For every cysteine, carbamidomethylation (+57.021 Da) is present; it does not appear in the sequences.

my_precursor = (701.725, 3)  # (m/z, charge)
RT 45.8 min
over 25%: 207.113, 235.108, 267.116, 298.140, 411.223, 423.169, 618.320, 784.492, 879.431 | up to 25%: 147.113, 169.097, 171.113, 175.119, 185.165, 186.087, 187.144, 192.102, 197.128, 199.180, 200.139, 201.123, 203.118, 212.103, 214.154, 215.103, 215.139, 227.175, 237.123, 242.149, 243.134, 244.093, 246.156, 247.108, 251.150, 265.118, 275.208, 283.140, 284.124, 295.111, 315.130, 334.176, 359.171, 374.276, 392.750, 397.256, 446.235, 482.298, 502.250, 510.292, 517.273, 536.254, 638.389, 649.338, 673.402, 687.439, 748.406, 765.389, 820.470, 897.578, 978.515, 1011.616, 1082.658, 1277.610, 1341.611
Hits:
1. M(ox)FQIIVDSAANIPAELVKK (prob. 99%)
Modifications: oxidation on M1
Calculated monoisotopic mass: 2102.1446 Da
Matched intensity: 39%
Backbone bonds with an ion: 13 of 18
Observed mass: 2102.153 Da
Stretches of unproven order: M1-F2, D7-A9, A14-L16
What each peak is:
ion	m/z
y1	147.11
a2	267.12
y2	275.21
b2	295.11
internal PAE	298.14
b3-CH4SO	359.17
y3	374.28
y7²⁺	392.75
internal IPAE	411.22
b3	423.17
internal PAELV	510.29
b4	536.25
internal PAELVK	638.39
b5	649.34
y6	687.44
b6	748.41
y7	784.49
y8	897.58
y9	1011.62
y10	1082.66
Probable second peptide in the scan: SFVAGADISEM(ox)VNFTAAEAR [z=3] - y1 175.12, b2 235.11, y2 246.16, b3 334.18, y4 446.24, y5 517.27, y6 618.32, y7 765.39, y8 879.43, y12 1341.61

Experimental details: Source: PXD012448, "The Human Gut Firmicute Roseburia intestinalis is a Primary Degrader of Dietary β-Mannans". The analysed material came from Roseburia intestinalis L1-82. Sample conditions: strain: L1-82; genome: PRJNA30005; medium: YCFA with 0.5% glucose; time: mid-exponential phase. Digestion protease: trypsin. Data were collected with HCD fragmentation on Q Exactive.